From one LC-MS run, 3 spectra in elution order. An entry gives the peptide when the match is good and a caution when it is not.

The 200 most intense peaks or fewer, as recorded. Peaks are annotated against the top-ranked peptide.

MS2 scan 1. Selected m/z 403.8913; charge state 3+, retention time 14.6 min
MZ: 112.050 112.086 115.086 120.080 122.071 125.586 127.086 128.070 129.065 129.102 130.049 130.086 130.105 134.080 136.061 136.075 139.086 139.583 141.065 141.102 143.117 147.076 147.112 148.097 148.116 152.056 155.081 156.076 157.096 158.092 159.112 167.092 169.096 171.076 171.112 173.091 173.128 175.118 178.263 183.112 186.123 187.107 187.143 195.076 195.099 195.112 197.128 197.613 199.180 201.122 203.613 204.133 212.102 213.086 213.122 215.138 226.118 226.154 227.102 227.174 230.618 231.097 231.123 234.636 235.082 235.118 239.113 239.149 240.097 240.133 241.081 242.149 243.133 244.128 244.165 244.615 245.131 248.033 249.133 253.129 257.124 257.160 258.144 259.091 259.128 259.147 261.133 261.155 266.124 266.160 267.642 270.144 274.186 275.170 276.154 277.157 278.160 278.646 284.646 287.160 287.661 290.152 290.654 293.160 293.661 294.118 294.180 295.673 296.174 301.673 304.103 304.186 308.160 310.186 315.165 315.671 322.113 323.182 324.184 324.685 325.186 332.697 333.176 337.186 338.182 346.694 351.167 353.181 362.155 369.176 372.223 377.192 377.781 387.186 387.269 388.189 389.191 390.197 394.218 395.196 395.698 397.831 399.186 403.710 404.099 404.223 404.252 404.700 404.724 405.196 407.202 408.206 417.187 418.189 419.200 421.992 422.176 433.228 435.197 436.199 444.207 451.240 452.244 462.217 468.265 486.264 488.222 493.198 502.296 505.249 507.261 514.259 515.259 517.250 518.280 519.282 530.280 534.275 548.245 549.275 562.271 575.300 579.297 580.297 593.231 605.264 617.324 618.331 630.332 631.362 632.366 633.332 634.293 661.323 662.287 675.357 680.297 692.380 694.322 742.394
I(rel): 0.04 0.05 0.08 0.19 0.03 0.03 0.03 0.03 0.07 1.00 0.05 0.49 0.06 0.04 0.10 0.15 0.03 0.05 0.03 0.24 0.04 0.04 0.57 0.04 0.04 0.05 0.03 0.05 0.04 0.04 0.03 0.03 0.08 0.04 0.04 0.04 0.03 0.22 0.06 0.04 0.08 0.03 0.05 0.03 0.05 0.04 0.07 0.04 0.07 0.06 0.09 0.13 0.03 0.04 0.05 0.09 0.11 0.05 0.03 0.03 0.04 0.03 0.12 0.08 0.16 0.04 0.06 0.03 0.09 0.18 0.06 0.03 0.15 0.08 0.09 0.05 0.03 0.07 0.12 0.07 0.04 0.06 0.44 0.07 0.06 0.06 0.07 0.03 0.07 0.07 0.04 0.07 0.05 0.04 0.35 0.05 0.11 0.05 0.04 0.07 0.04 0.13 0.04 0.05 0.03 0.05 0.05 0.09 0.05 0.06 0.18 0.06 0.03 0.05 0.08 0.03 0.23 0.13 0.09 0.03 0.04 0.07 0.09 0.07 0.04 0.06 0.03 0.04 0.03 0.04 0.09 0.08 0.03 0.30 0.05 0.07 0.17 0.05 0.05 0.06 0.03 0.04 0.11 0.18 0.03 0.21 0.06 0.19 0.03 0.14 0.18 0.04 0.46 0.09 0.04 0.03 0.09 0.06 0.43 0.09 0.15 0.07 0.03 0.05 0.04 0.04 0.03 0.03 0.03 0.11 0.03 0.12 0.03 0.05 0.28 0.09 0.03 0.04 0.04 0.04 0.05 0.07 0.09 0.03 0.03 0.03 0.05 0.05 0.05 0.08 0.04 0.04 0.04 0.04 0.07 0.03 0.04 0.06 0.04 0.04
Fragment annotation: 147.112 [y1] | 276.154 [y2] | 518.280 [y4] | 631.362 [y5] | 323.182 [b2] | 451.240 [b3] | 579.297 [b4] | 290.152 [b4(2+)] | 692.380 [b5] | 346.694 [b5(2+)] | 129.102 [y1-H2O] | 130.086 [y1-NH3] | 258.144 [y2-H2O] | 259.128 [y2-NH3] | 387.186 [y3-H2O] | 742.394 [y6-NH3] | 433.228 [b3-H2O] | 562.271 [b4-NH3] | 675.357 [b5-NH3] | 338.182 [b5-NH3(2+)] | 507.261 [internal HQQL] | 130.105 [y1-H2O+i] | 148.116 [y1+i] | 259.147 [y2-H2O+i] | 277.157 [y2+i] | 290.654 [b4(2+)+i] | 388.189 [y3-H2O+i] | 452.244 [b3+i] | 519.282 [y4+i] | 580.297 [b4+i] | 632.366 [y5+i]
Top candidate: K[+57.0215]HQQLLEEK
Match confidence: medium

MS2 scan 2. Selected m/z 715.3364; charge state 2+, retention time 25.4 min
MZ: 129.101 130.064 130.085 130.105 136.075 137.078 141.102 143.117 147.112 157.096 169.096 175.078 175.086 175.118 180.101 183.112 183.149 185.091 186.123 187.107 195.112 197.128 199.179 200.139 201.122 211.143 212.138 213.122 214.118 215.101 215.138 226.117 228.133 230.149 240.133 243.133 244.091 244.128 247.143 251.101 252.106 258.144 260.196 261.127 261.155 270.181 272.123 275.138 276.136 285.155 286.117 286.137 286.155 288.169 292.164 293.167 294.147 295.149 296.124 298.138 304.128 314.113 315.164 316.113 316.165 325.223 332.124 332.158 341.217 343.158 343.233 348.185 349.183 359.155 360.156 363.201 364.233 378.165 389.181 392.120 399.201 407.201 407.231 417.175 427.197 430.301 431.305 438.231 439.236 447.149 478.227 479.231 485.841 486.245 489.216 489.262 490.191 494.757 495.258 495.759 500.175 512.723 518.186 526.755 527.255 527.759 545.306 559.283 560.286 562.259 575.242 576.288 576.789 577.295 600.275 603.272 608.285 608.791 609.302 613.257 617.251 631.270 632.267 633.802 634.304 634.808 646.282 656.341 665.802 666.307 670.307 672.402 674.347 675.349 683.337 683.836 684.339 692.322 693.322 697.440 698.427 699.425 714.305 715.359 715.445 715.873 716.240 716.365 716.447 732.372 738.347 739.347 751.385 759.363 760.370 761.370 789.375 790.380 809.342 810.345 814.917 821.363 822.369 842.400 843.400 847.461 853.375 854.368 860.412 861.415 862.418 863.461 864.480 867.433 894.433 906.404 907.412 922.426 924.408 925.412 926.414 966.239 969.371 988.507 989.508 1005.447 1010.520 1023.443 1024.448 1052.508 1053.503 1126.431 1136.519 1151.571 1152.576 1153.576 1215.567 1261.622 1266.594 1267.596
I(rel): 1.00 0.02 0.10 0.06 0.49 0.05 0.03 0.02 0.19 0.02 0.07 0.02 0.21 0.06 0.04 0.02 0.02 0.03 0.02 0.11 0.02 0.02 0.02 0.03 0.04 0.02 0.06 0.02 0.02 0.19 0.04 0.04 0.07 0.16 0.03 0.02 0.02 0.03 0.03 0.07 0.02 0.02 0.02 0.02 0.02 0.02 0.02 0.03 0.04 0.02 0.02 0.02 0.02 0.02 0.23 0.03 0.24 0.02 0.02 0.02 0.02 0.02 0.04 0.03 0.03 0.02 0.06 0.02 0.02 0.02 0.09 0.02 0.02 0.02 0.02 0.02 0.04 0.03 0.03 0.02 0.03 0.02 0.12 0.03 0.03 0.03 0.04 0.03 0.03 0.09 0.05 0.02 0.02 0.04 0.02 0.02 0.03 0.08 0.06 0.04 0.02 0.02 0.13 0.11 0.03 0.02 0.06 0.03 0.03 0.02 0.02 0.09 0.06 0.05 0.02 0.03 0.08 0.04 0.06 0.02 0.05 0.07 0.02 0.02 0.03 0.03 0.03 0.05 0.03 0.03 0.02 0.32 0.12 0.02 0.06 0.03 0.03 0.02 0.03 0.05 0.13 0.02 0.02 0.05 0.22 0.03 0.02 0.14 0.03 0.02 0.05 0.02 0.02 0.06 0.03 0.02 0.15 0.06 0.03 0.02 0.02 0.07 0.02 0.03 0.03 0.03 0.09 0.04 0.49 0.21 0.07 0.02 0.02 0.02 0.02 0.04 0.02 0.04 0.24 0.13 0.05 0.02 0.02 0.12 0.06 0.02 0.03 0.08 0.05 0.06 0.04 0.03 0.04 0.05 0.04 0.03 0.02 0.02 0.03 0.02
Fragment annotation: 147.112 [y1] | 294.147 [y2] | 407.231 [y3] | 609.302 [y4] | 738.347 [y5] | 853.375 [y6] | 924.408 [y7] | 1052.508 [y8] | 526.755 [y8(2+)] | 1215.567 [y9] | 608.285 [y9(2+)] | 665.802 [y10(2+)] | 215.101 [b2] | 378.165 [b3] | 692.322 [b6] | 821.363 [b7] | 1023.443 [b8] | 1136.519 [b9] | 129.101 [y1-H2O] | 130.085 [y1-NH3] | 230.149 [y2-CH4SO] | 276.136 [y2-H2O] | 343.233 [y3-CH4SO] | 545.306 [y4-CH4SO] | 674.347 [y5-CH4SO] | 789.375 [y6-CH4SO] | 860.412 [y7-CH4SO] | 906.404 [y7-H2O] | 988.507 [y8-CH4SO] | 494.757 [y8-CH4SO(2+)] | 1151.571 [y9-CH4SO] | 576.288 [y9-CH4SO(2+)] | 1266.594 [y10-CH4SO] | 633.802 [y10-CH4SO(2+)] | 559.283 [b5-H2O] | 187.107 [a2] | 683.337 [precursor-CH4SO(2+)] | 315.164 [internal KAD] | 316.113 [internal ADE] | 363.201 [internal YKA] | 447.149 [internal DEW[+15.9949]] | 478.227 [internal DYKA] | 518.186 [internal ADEW[+15.9949]] | 136.075 [imm Y] | 130.105 [y1-H2O+i] | 137.078 [imm Y+i] | 295.149 [y2+i] | 479.231 [internal DYKA+i] | 495.258 [y8-CH4SO(2+)+i] | 495.759 [y8-CH4SO(2+)+2i] | 527.255 [y8(2+)+i] | 527.759 [y8(2+)+2i] | 576.789 [y9-CH4SO(2+)+i] | 577.295 [y9-CH4SO(2+)+2i] | 608.791 [y9(2+)+i] | 634.304 [y10-CH4SO(2+)+i] | 634.808 [y10-CH4SO(2+)+2i] | 666.307 [y10(2+)+i] | 675.349 [y5-CH4SO+i] | 683.836 [precursor-CH4SO(2+)+i] | 684.339 [precursor-CH4SO(2+)+2i] | 739.347 [y5+i] | 790.380 [y6-CH4SO+i] | 822.369 [b7+i] | 861.415 [y7-CH4SO+i] | 862.418 [y7-CH4SO+2i] | 907.412 [y7-H2O+i] | 925.412 [y7+i] | 926.414 [y7+2i] | 989.508 [y8-CH4SO+i] | 1024.448 [b8+i] | 1053.503 [y8+i] | 1152.576 [y9-CH4SO+i] | 1153.576 [y9-CH4SO+2i] | 1267.596 [y10-CH4SO+i]
Top candidate: VDYKADEW[+15.9949]LM[+15.9949]K
Match confidence: fairly high
Formula: C64H96N14O21S
Monoisotopic mass: 1428.6595 Da
Mass error: -0.9 ppm
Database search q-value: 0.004
Stretches of unproven order: none

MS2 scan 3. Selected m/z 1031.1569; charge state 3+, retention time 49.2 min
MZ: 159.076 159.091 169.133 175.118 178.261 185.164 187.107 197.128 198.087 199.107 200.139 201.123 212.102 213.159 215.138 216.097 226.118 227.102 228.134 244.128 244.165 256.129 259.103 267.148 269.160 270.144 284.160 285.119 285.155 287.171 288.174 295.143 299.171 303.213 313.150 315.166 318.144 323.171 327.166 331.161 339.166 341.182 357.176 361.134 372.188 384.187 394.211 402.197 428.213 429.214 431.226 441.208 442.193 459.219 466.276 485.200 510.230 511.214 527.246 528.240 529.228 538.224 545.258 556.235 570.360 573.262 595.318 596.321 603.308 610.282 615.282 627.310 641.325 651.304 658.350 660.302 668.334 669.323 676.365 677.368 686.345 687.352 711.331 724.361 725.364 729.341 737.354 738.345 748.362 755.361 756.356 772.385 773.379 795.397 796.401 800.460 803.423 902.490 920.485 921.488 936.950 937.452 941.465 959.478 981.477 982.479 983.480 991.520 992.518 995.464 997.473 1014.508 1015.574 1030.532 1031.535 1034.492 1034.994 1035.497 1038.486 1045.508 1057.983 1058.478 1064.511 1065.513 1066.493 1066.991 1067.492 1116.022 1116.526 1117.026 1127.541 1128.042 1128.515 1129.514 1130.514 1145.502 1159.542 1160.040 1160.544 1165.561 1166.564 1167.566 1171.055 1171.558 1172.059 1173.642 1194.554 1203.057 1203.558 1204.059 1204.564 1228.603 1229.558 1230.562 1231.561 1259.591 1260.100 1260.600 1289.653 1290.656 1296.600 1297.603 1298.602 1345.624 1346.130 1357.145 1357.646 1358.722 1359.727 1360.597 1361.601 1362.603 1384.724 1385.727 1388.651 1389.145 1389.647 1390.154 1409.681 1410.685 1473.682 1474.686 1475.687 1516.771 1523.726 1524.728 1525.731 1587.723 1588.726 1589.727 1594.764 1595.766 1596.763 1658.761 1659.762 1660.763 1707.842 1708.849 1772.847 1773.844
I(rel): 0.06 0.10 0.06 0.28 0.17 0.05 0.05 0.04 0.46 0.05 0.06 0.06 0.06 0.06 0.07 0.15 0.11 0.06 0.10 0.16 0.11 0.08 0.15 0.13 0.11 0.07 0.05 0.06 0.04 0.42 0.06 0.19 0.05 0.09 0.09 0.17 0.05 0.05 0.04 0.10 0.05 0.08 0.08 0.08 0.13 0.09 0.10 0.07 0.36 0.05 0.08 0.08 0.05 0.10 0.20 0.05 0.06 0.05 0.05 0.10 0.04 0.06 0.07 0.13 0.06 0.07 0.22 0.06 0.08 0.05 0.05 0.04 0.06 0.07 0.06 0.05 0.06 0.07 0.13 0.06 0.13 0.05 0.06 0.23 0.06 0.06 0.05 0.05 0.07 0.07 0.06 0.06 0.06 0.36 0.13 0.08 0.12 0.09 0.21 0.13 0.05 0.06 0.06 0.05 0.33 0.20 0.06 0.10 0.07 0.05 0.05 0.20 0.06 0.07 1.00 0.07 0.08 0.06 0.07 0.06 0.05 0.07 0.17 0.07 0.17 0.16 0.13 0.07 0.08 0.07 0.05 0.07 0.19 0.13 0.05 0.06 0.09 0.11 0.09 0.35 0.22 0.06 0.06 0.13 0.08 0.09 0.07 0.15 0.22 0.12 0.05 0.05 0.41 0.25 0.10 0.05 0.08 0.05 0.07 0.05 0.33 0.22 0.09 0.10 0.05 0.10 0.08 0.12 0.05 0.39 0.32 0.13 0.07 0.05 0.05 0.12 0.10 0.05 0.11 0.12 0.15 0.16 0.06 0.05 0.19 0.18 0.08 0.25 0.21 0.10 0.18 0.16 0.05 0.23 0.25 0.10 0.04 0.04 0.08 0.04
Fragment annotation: 175.118 [y1] | 187.107 [b2] | 244.128 [b3] | 1058.478 [b10] | 1145.502 [b11] | 573.262 [b11(2+)] | 1345.624 [b13] | 773.379 [b15(2+)] | 200.139 [y3-NH3(2+)] | 226.118 [b3-H2O]
Top candidate: VSGLMM[+15.9949]ANHTSISSLFESSC[+57.0215]QQFDKLR as its M+2 isotope
Match confidence: very low
Also possible: VSGLM[+15.9949]MANHTSISSLFESSC[+57.0215]QQFDKLR as its M+2 isotope (very low)

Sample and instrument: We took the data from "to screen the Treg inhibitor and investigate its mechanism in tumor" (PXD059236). Species of origin: Homo sapiens. Proteins were cut into peptides with trypsin. Tandem mass spectra were obtained on Orbitrap Fusion Lumos by means of HCD fragmentation.